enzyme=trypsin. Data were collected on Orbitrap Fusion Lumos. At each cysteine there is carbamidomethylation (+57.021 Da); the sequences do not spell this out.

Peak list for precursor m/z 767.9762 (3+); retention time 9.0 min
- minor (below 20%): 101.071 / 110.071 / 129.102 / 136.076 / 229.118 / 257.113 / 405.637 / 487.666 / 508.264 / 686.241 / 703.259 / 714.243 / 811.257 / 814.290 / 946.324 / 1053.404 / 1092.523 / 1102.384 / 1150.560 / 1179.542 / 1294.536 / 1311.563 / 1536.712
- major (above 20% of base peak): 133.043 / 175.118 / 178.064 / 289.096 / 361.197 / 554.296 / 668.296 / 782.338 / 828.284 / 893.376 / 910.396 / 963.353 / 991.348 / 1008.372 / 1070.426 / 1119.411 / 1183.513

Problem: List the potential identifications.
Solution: CQQCHNYQLCQNCFWR - almost certain, 99%

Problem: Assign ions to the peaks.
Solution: 101.071 Imm-Q | 110.071 Imm-H | 133.043 a1 | 136.076 Imm-Y | 175.118 y1 | 289.096 b2 | 361.197 y2 | 405.637 b6-H2O++ | 487.666 b7-NH3++ | 508.264 y3 | 668.296 y4 | 714.243 b5 | 782.338 y5 | 811.257 b6-NH3 | 828.284 b6 | 893.376 y6-NH3 | 910.396 y6 | 963.353 a7 | 991.348 b7 | 1053.404 y7-NH3 | 1070.426 y7 | 1102.384 b8-NH3 | 1119.411 b8 | 1183.513 y8 | 1294.536 y9-NH3 | 1311.563 y9

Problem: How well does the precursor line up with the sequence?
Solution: m/z calculated: 767.9768. Resulting error: -0.7 ppm.

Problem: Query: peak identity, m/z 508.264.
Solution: The signal at m/z 508.264 corresponds to y3, namely the last 3 residues (FWR), charge 1+.

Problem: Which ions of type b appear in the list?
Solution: b2, b5, b6, b7 and b8.